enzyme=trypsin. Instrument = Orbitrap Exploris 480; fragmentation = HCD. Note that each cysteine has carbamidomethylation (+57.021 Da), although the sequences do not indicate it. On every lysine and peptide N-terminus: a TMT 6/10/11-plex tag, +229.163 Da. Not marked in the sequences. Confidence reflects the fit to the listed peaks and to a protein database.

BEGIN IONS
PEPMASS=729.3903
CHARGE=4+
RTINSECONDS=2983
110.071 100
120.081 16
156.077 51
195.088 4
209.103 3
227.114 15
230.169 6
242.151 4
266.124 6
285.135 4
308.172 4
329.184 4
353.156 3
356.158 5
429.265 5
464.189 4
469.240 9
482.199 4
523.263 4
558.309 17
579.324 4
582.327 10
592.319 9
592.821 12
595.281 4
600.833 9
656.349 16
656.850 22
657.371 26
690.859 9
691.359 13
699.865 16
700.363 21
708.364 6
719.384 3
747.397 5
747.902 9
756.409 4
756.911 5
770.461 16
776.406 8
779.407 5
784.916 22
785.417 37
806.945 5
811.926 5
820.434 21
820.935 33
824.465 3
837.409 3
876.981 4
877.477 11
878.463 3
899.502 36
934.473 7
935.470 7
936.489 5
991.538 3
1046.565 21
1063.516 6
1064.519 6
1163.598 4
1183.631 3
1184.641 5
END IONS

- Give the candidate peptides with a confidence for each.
  AQEVLEFHQSLGALVEGTGHLLEAH
Conf.: very high, 99%

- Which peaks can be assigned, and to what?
  156.077 y1 +H | 227.114 y2 +A | 356.158 y3 +E | 469.240 y4 +L | 582.327 y5 +L | 719.384 y6 +H | 776.406 y7 +G | 934.473 y9 +GT | 1063.516 y10 +E | 429.265 b2 +AQ | 558.309 b3 +E | 657.371 b4 +V | 770.461 b5 +L | 899.502 b6 +E | 1046.565 b7 +F | 1183.631 b8 +H | 592.319 b8++ | 656.349 b9++ +Q | 699.865 b10++ +S | 756.409 b11++ +L | 784.916 b12++ +G | 820.434 b13++ +A | 876.981 b14++ +L | 209.103 y2-H2O | 1064.519 y20-NH3++ | 690.859 b10-H2O++ | 747.397 b11-H2O++ | 811.926 b13-NH3++ | 195.088 int GH | 242.151 int LGA | 266.124 int HQ | 285.135 int FH | 308.172 int GHL | 329.184 int QSL | 353.156 int HQS | 110.071 imm. H | 120.081 imm. F | 230.169 whole tag | 592.821 b8++ 13C | 656.850 b9++ 13C | 691.359 b10-H2O++ 13C | 700.363 b10++ 13C | 747.902 b11-H2O++ 13C | 756.911 b11++ 13C | 785.417 b12++ 13C | 820.935 b13++ 13C | 935.470 y9 13C | 1184.641 b8 13C

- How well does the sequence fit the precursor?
  m/z calculated: 729.3870. Resulting error: +4.6 ppm.

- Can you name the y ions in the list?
  y1, y2, y3, y4, y5, y6, y7, y9 and y10.